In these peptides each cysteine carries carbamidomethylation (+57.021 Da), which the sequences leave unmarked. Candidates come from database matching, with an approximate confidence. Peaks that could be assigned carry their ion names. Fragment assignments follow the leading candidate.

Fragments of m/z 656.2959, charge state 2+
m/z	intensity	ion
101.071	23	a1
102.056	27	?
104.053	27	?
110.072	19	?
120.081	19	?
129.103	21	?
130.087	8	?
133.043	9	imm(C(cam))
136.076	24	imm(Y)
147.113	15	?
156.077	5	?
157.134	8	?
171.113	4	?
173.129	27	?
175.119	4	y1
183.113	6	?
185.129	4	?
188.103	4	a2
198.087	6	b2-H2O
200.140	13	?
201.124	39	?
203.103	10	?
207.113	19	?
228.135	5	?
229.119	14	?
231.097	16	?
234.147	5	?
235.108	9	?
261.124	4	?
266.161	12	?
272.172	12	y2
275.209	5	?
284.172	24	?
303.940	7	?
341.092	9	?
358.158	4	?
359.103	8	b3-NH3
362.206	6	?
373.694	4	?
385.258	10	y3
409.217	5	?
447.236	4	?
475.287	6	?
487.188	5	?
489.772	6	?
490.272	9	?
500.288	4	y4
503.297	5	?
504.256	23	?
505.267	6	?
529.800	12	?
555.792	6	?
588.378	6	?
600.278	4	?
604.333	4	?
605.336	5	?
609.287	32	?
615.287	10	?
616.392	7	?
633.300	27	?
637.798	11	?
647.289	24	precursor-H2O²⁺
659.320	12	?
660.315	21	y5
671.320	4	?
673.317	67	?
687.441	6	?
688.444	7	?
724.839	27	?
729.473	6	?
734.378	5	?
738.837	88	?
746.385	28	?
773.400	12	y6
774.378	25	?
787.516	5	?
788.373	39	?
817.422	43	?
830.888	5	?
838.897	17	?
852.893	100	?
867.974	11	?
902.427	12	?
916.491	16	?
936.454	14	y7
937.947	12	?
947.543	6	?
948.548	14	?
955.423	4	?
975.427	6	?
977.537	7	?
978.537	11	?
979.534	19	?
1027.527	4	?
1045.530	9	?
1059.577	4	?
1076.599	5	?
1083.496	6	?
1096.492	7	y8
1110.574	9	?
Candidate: QSCYLCDLPR
Posterior probability: 90%
Competing matches: none found
Molecular formula: C54H86N16O18S2
Theoretical neutral mass: 1310.5747 Da
Intensity explained: 13%
Bond coverage: 8 of 9

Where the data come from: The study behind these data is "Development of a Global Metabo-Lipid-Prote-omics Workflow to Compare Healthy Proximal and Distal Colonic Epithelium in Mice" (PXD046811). In terms of species, the sample is from Mus musculus. Experimental condition: genotype: wild type; health: healthy. The peptides come from proteins digested with trypsin. The mass spectrometer used was Q Exactive HF-X, with HCD as the fragmentation method.